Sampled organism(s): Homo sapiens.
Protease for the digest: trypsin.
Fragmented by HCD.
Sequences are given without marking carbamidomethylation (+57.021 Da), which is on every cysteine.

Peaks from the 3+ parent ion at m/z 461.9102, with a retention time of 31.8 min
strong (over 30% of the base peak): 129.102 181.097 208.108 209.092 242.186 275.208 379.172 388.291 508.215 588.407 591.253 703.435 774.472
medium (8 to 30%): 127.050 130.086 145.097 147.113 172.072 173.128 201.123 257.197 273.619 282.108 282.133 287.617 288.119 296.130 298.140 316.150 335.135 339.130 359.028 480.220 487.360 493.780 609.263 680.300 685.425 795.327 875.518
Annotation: y1 +K (147.113) | y2 +K (275.208) | y3 +L (388.291) | y4 +V (487.360) | y5 +T (588.407) | y6 +D (703.435) | y7 +A (774.472) | y8 +T (875.518) | b2 +(pyro)-QP (209.092) | y1-H2O (129.102) | y1-NH3 (130.086) | y2-H2O (257.197) | y6-H2O (685.425) | y9-H2O^2 (493.780) | a2 (181.097) | int(GN) (172.072) | int(TV-CO) (173.128) | int(TV) (201.123) | int(LK) (242.186) | int(TAD) (288.119) | int(DTV-H2O) (298.140) | int(DTV) (316.150)
Possible sequences:
- (pyro)-QPGNETADTVLKK: 99%
Chemical formula: C59H98N16O22; Intensity explained: 65%; Backbone bonds with an ion: 9 of 12; Protein match: Prefoldin subunit 3 (VBP1, P61758)